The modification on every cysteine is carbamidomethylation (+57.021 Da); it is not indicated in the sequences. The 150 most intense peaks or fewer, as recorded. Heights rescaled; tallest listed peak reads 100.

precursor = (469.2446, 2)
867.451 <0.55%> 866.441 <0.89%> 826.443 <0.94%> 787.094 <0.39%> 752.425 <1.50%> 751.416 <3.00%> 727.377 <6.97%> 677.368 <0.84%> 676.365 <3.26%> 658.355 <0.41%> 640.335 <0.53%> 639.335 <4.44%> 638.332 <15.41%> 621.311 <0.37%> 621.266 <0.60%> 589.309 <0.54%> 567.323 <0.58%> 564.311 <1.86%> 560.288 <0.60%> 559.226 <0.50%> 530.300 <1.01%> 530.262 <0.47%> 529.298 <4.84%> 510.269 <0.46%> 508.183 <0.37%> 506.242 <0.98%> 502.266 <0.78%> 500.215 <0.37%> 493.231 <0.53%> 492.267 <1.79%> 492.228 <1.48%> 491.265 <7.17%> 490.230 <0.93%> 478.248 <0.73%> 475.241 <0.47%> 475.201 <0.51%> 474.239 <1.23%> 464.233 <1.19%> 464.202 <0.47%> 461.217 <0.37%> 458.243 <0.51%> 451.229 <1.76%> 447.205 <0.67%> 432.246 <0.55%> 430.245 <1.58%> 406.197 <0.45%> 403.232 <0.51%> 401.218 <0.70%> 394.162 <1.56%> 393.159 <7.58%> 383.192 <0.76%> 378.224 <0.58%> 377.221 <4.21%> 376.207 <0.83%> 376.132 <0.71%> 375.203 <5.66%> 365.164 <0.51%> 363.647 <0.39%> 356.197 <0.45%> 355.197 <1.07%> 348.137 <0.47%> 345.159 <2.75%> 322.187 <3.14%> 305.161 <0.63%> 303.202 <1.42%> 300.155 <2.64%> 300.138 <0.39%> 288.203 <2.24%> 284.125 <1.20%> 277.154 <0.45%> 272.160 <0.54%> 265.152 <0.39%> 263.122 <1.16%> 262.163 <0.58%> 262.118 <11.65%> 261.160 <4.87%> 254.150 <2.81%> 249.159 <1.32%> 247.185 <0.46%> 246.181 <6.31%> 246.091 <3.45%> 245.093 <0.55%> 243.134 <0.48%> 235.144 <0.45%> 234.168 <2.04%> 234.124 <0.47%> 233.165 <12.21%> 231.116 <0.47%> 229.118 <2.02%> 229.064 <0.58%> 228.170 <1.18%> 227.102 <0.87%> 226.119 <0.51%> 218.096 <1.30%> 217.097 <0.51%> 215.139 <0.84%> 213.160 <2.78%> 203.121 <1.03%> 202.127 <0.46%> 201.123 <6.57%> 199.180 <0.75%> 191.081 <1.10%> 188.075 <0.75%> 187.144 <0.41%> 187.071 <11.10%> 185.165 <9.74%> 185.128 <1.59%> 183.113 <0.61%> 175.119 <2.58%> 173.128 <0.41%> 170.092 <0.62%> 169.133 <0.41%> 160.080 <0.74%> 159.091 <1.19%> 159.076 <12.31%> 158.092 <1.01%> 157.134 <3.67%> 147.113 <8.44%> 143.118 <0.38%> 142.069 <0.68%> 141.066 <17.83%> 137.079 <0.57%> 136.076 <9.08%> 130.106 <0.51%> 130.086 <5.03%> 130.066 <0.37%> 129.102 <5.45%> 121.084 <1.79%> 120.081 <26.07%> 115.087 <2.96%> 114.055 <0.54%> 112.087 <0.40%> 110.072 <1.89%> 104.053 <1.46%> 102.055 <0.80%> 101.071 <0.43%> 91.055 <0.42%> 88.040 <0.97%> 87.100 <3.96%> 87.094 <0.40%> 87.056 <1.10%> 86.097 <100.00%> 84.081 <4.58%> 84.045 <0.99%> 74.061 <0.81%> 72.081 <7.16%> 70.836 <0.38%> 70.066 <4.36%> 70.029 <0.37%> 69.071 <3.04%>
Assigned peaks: 72.081: imm. V, 84.081: imm. K-NH3, 86.097: imm. L/I, 87.056: imm. N, 87.100: imm. L/I isotope, 88.040: imm. D, 104.053: imm. M, 120.081: imm. F, 121.084: imm. F isotope, 129.102: y1-H2O, 130.086: y1-NH3, 130.106: y1-H2O isotope, 147.113: y1, 159.076: a2, 160.080: a2 isotope, 187.071: b2, 188.075: b2 isotope, 201.123: DI-CO internal, 202.127: DI-CO internal isotope, 203.121: MV-CO internal, 218.096: NM-CO internal, 228.170: y2-H2O, 229.118: DI internal, 231.116: MV internal, 233.165: IF-CO internal, 234.124: FN-CO internal, 234.168: IF-CO internal isotope, 246.091: NM internal, 246.181: y2, 247.185: y2 isotope, 261.160: IF internal, 262.118: FN internal, 262.163: IF internal isotope, 263.122: FN internal isotope, 272.160: a3, 300.155: b3, 345.159: NMV internal, 375.203: IFN internal, 376.207: IFN internal isotope, 377.221: y3, 378.224: y3 isotope, 393.159: FNM internal, 394.162: FNM internal isotope, 474.239: y4-NH3, 475.241: y4-NH3 isotope, 490.230: DIFN internal, 491.265: y4, 492.228: FNMV internal, 492.267: y4 isotope, 493.231: FNMV internal isotope, 506.242: IFNM internal, 621.311: y5-NH3, 638.332: y5, 639.335: y5 isotope, 640.335: y5 2nd isotope, 751.416: y6, 752.425: y6 isotope, 866.441: y7, 867.451: y7 isotope
Matches:
#1 ADIFNMVK | very high
Precursor error: +0.8 ppm; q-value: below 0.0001; Protein's organism: Dicentrarchus labrax; Precursor neutral mass: 936.475 Da; Order not fixed by the main ion series: none

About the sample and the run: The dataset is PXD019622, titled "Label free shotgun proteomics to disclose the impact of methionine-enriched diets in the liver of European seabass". Species: Dicentrarchus labrax. Sample conditions: material: liver; time: 85 days of feeding. Proteolytic enzyme: trypsin. Recorded on Q Exactive.